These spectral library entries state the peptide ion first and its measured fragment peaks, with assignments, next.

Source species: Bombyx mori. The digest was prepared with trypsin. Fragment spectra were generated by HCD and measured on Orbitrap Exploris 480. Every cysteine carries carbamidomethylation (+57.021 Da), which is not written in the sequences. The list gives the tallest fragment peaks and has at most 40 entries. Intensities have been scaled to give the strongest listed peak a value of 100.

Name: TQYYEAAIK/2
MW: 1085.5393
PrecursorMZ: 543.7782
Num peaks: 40
119.082 60
129.103 100 y1-H2O
130.087 18 y1-NH3
136.076 30 Y immonium
147.113 37 y1
175.120 23
182.129 17
183.113 31
185.165 13
195.077 20
200.140 24
215.139 11
230.114 45 b2
240.134 10
251.151 9
260.197 30 y2
284.197 27
299.138 9
402.272 12 y4
404.738 12
405.240 16
417.245 13
422.716 10
423.715 25
435.186 12 internal-YEAA
437.238 15
476.256 14
518.295 42
531.315 15 y5
535.287 38
598.250 12
630.315 13
631.379 12
648.305 9
694.377 18 y6
745.419 19
749.371 17
846.424 50
857.440 35 y7
860.449 52
Reliability: very strong